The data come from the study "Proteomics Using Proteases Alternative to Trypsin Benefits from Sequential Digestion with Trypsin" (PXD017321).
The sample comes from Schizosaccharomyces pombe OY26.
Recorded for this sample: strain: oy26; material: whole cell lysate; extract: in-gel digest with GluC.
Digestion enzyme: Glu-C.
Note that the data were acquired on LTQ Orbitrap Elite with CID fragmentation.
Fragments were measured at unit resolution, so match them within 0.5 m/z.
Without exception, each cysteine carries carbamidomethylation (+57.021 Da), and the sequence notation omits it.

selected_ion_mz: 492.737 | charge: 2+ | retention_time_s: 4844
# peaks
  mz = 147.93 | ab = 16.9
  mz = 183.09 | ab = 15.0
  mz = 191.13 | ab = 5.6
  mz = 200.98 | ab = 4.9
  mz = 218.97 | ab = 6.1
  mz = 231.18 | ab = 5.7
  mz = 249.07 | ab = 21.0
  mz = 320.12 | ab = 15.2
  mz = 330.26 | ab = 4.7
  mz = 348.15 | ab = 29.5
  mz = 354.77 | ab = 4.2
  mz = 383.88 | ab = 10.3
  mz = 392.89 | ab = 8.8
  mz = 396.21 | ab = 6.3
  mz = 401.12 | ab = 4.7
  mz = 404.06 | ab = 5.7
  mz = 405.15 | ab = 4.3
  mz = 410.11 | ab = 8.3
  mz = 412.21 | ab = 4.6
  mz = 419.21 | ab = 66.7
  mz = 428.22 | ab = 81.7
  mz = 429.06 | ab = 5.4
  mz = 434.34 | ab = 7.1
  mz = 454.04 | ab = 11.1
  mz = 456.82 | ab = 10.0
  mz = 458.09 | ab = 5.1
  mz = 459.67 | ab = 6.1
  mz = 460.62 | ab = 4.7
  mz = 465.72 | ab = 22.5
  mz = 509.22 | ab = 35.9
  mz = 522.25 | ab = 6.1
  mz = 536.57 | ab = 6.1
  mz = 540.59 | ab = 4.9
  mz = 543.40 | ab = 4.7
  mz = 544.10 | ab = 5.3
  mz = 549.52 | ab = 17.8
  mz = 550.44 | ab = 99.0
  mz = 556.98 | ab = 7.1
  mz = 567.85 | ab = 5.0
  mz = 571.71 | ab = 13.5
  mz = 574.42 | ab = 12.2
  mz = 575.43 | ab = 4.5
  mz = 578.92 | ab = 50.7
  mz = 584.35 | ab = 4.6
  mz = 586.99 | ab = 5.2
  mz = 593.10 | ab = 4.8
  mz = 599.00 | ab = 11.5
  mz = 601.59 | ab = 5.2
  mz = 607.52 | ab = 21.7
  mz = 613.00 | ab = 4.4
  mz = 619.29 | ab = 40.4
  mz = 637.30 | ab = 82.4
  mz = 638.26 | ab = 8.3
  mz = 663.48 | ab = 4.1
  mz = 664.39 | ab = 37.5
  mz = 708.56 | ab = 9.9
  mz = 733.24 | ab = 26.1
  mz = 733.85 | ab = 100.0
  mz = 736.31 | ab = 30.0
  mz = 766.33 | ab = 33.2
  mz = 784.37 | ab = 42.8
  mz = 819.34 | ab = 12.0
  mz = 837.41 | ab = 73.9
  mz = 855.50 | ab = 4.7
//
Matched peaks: 147.93 (y1), 183.09 (b2-H2O), 200.98 (b2), 249.07 (y2), 320.12 (a3), 330.26 (b3-H2O), 348.15 (b3), 383.88 (y6-H2O++), 392.89 (y6++), 412.21 (y3), 419.21 (b7++ or y7-H2O++), 428.22 (y7++), 509.22 (y4), 637.30 (y5), 638.26 (y5 isotope), 736.31 (b6), 784.37 (y6), 819.34 (b7-H2O), 837.41 (b7), 855.50 (y7)
Peptide candidates:
- [+42.0106]-SAFKPYTE, 99%
Elemental formula: C46H65N9O15
Theoretical neutral mass: 983.4600 Da
Bond coverage: 7 of 7
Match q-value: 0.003
Protein: Inosine-5'-monophosphate dehydrogenase (gua1, O14344)
Precursor neutral mass: 983.459 Da
Order taken from the database: none